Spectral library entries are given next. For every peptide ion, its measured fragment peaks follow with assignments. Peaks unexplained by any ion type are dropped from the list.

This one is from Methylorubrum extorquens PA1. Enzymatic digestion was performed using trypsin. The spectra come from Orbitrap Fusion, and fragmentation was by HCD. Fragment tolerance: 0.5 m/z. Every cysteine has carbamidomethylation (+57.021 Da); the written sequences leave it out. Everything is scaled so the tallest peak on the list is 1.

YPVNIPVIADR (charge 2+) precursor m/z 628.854
[175.15,0.156] = y1
[233.23,0.074] = a2
[261.16,0.109] = b2
[360.29,0.037] = b3
[457.25,0.108] = b4-NH3 or y4-NH3
[474.27,0.105] = y4 or b4
[547.34,0.409] = y10++
[559.40,0.160] = a5
[587.46,0.120] = b5
[588.40,0.058] = b5 iso1
[670.48,1.000] = y6
[671.36,0.203] = y6 iso1
[783.51,0.149] = y7 or b7
[897.66,0.345] = y8
[996.77,0.201] = y9
[997.76,0.054] = y9 iso1
How sure: very high, 99%

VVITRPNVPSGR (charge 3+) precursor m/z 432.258
[171.20,0.165] = a2
[175.05,0.091] = y1
[199.13,0.052] = b2
[232.13,0.043] = y2
[492.34,0.206] = y9++
[515.38,0.041] = y5
[549.03,1.000] = y10++
[598.21,0.174] = y11++
[726.51,0.101] = y7
[727.33,0.031] = y7 iso1
How sure: very high, 99%

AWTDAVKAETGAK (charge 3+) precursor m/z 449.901
[129.24,1.000] = y1-H2O
[147.17,0.396] = y1
[159.10,0.798] = imm W
[230.14,0.400] = a2
[258.09,0.477] = b2
[275.08,0.151] = y3
[376.29,0.161] = y4
[437.96,0.361] = y9++
[495.36,0.198] = y10++
[576.44,0.442] = y6
[704.55,0.402] = y7
[705.62,0.182] = y7 iso1
[803.52,0.291] = y8
How sure: very high, 99%

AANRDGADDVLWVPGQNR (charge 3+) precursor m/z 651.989
[143.24,0.050] = b2
[159.15,0.322] = imm W
[175.08,0.051] = y1
[413.13,0.042] = b4
[571.29,1.000] = y5
[572.24,0.199] = y5 iso1
[628.63,0.086] = y17+++
[643.10,0.111] = b12++
[670.55,0.141] = y6
[856.50,0.227] = y7
[857.61,0.081] = y7 iso1
[886.38,0.119] = b9
[985.46,0.140] = b10
[1098.58,0.225] = b11
[1099.68,0.066] = b11 iso1
How sure: very high, 99%